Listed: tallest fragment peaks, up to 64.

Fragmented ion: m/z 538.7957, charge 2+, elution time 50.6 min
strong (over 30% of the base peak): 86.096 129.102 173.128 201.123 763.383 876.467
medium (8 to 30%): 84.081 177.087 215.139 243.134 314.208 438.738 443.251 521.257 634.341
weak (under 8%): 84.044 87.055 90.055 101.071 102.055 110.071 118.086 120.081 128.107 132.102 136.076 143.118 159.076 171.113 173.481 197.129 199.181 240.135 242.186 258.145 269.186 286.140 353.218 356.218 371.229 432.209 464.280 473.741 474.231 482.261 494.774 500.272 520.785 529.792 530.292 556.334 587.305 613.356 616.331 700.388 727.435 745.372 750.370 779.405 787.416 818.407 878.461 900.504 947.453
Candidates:
- SLIELKESSA - confident, 99%
Mods: none
Molecular formula: C46H81N11O18
Monoisotopic mass: 1075.5761 Da
Mass error: +0.7 ppm
Cleavages seen: 6 of 9
Protein: THO complex subunit 2 (THOC2, Q8NI27)
Protein positions: 1427-1436
Measured neutral mass: 1075.577 Da
Ions assigned: {"imm(E-H2O)": 84.044, "imm(K-NH3)": 84.081, "imm(L/I)": 86.096, "y1": 90.055, "imm(E)": 102.055, "y2-H2O": 159.076, "a2": 173.128, "y2": 177.087, "b2": 201.123, "internal-IE-CO": 215.139, "internal-KE-H2O": 240.135, "internal-LK": 242.186, "internal-IE": 243.134, "internal-KE": 258.145, "b3": 314.208, "internal-ELK-H2O": 353.218, "internal-LIE": 356.218, "internal-ELK": 371.229, "internal-KESS": 432.209, "y8++": 438.738, "b4": 443.251, "internal-ELKE": 500.272, "y5": 521.257, "parent-H2O++": 529.792, "b5": 556.334, "y6-H2O": 616.331, "y6": 634.341, "y7-H2O": 745.372, "y7": 763.383, "y8": 876.467, "b8": 900.504}

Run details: Material from Homo sapiens was analysed. Sample conditions: run type: fraction series; strain: SK-N-MC expressing HLA-A*02:01; material: cells; health: Ewing sarcoma; treatment: interferon gamma; dose: 100 IU/mL; time: 24 h; extract: HLA class I peptides (bb7.2 immunoprecipitation); fraction: 7. The workflow contained no protease digestion step. Spectra from Orbitrap Fusion, fragmentation method HCD.